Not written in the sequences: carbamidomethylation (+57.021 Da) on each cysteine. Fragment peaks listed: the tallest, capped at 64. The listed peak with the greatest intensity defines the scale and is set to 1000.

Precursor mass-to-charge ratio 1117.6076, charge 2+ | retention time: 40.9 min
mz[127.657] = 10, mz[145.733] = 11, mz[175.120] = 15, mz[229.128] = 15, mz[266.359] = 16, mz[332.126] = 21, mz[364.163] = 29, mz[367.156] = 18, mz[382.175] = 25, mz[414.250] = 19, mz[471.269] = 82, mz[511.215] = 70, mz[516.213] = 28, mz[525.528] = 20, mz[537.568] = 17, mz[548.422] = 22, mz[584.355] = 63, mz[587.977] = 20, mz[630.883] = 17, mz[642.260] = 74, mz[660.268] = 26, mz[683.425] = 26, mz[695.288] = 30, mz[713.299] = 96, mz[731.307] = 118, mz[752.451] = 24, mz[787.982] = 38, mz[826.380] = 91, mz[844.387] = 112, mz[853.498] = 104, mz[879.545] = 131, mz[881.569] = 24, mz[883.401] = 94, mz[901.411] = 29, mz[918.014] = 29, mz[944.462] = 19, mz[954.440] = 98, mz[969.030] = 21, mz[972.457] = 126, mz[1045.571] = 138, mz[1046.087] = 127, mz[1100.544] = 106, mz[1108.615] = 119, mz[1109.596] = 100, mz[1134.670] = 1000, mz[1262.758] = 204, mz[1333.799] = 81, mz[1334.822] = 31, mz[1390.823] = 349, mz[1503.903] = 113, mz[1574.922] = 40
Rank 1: SGPGTEMALGAKPSAPVVLGPAAR
P(correct): 99%
Modified residues: none
Formula: C97H164N28O30S
Theoretical neutral mass: 2233.1889 Da
Share of listed intensity explained: 87%
Cleavages seen: 15 of 23
Protein match: Signal-regulatory protein gamma (SIRPG, Q9P1W8)
Protein's organism: Homo sapiens
Stretches of unproven order: S1-G2, P3-T5, P13-A15, P16-V17, P21-A23
Fragment annotation: y1 (175.120), y4 (414.250), y5 (471.269), y6 (584.355), y7 (683.425), y9 (879.545), y12 (1134.670), y13 (1262.758), y14 (1333.799), y15 (1390.823), y16 (1503.903), y16 2+ (752.451), y17 (1574.922), y17 2+ (787.982), y18 2+ (853.498), y19 2+ (918.014), y22 2+ (1045.571), b7 (660.268), b8 (731.307), b9 (844.387), b10 (901.411), b11 (972.457), b12 (1100.544), y2-NH3 (229.128), b5-H2O (382.175), b6-H2O (511.215), b7-H2O (642.260), b8-H2O (713.299), b9-H2O (826.380), b10-H2O (883.401), b11-H2O (954.440), parent-H2O 2+ (1108.615), int EMA (332.126), int PGTEM (516.213)

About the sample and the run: Organism: Homo sapiens. The proteins were cleaved with trypsin. Peptides were fragmented with HCD.